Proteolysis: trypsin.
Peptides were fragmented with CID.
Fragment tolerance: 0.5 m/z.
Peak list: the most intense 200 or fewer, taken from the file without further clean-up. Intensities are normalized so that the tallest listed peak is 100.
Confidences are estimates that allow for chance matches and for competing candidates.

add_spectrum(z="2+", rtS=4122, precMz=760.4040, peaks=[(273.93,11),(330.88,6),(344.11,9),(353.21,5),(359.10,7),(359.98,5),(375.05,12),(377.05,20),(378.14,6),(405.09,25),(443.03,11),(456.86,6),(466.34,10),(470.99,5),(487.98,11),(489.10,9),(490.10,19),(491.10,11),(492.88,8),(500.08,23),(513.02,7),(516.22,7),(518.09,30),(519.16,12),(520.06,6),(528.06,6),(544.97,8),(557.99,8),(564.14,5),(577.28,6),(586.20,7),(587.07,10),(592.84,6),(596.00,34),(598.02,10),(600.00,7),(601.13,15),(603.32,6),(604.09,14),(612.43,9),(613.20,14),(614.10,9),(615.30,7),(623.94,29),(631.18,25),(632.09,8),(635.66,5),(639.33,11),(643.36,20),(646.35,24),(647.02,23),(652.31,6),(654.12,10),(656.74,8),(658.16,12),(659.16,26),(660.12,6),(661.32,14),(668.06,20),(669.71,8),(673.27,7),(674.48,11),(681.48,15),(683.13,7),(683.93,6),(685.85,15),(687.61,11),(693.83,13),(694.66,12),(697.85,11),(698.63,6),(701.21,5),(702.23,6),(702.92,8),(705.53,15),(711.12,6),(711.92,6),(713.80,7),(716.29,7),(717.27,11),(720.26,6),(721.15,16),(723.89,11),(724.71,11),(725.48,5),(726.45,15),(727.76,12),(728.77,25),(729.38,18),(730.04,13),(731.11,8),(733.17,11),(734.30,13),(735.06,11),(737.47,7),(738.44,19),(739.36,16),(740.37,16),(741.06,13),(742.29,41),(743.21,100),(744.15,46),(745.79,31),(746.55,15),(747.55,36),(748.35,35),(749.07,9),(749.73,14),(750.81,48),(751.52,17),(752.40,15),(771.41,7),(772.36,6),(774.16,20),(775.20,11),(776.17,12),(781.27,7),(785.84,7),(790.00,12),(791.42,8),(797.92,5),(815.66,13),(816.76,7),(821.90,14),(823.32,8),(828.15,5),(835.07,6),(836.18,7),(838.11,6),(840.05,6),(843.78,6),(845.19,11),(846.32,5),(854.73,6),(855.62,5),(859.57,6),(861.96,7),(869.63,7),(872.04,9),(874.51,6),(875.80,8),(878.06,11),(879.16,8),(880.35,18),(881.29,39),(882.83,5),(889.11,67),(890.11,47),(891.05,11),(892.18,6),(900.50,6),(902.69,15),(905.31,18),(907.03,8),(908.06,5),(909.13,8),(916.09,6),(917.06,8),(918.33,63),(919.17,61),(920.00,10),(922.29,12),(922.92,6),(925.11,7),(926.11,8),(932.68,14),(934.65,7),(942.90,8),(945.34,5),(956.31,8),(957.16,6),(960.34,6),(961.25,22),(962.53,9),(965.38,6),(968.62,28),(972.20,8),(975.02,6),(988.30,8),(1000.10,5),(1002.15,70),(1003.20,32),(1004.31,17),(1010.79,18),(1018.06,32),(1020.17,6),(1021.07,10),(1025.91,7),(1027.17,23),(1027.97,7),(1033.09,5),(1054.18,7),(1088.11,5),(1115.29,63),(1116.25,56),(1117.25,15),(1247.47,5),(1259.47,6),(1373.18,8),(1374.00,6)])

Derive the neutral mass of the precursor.
It is 1518.793 Da, since (m/z − 1.00728) × 2 gives that value.

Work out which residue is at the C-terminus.
Lysine [K].

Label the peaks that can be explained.
y3+ 375.05
y6+ 659.16
y7+ 774.16
y8+ 889.11
y9+ 1002.15
y10+ 1115.29
y12++ 643.36
b4+ 405.09
b5+ 518.09
b6+ 631.18
b9+ 918.33
b3-H2O+ 273.93
b5-H2O+ 500.08
b6-H2O+ 613.20
a4+ 377.05
a5+ 490.10
b5+ 13C 519.16
b6+ 13C 632.09
y6+ 13C 660.12
y7+ 13C 775.20
y8+ 13C 890.11
y9+ 13C 1003.20
y10+ 13C 1116.25

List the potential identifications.
1. FSGILIDDGLNLDK 99%

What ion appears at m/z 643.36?
m/z 643.36: y12++, the last 12 residues (GILIDDGLNLDK), charge 2+.